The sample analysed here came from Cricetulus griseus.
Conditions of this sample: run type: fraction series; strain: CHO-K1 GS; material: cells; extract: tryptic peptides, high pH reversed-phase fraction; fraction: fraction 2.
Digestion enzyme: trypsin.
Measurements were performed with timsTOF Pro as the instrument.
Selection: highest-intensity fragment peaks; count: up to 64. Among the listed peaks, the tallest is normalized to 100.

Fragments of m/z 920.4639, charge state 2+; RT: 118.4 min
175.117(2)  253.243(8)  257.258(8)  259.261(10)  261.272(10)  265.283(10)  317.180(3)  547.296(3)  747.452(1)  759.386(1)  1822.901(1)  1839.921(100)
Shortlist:
1) (tmtpro)-ADVESQFPDWVSR (fairly confident)
Intensity explained: 68%; Cleavages seen: 3 of 12; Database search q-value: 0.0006; Source protein: Protein unc-84-like B (Sun2, G3I2J5); Organism: Cricetulus griseus; Observed mass: 1838.913 Da; Order taken from the database: A1-F7, P8-D9, W10-S12
Ion assignments: y1 at 175.117, y4 at 547.296, y6 at 759.386, precursor at 1839.921